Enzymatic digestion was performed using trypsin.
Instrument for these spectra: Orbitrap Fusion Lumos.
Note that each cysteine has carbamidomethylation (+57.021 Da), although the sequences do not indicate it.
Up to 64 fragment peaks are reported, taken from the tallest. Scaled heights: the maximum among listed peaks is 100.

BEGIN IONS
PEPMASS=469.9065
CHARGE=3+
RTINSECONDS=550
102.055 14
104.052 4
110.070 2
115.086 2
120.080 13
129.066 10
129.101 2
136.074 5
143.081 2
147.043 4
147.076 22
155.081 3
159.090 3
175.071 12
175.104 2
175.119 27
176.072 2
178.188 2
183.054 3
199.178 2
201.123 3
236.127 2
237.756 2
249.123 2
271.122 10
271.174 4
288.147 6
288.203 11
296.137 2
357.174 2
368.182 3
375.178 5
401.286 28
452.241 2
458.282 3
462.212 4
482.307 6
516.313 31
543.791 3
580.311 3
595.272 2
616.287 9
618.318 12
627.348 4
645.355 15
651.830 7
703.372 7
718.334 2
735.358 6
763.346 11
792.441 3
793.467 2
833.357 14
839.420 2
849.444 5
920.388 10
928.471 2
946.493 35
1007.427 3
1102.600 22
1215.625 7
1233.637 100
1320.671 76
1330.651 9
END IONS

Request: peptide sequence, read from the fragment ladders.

At charge 3+, a precursor m/z of 469.9065 gives a neutral mass of 1406.698 Da.

y ladder, starting at 19.018 for water plus a proton, read from the C-terminus:
y1 175.119: +156.101 = R
y2 288.203: +113.084 = L/I
y3 401.286: +113.083 = L/I
y4 516.313: +115.027 = D
y5 645.355: +129.042 = E
y7 849.444: +204.089 = maybe F + G; order not shown
y8 946.493: +97.049 = P
y9 1102.600: +156.107 = R
y10 1233.637: +131.037 = M
y11 1320.671: +87.034 = S
Remainder from the last y ion to MH+: 87.03 = S

Beginning at a proton (1.007), read the b ions from the N-terminus:
b2 175.071: +174.064 = a mass that would fit S + S
b4 462.212: +287.141 = maybe M + R, or T + W; order not shown
b6 616.287: +154.075 = maybe G + P; order not shown
b7 763.346: +147.059 = F
b9 1007.427: +244.081 = maybe D + E, or M(+15.99) + P; order not shown
From the end of the b ladder to the whole peptide (MH+, less water): 382.27 = an unresolved gap

Given the precursor mass, the b ion at 616.287 and the y ion at 849.444 break bonds that are 57.02 apart: G

The sequence assigned to this spectrum is SSMRPGFEDIIR, and its computed mass is 1406.698 Da. Caveat: nothing in these steps tells L from I.

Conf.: 0.99
Identified fragments: 102.06 imm(E) | 104.05 imm(M) | 120.08 imm(F) | 147.08 a2+ | 155.08 PG internal | 175.07 b2+ | 175.12 y1+ | 176.07 b2+ M+1 | 271.17 y2-NH3+ | 288.15 MR internal | 288.20 y2+ | 375.18 SMR internal | 401.29 y3+ | 462.21 b4+ | 516.31 y4+ | 616.29 b6+ | 627.35 y5-H2O+ | 645.36 y5+ | 651.83 y11-H2O++ | 735.36 a7+ | 763.35 b7+ | 849.44 y7+ | 946.49 y8+ | 1007.43 b9+ | 1102.60 y9+ | 1215.63 y10-H2O+ | 1233.64 y10+ | 1320.67 y11+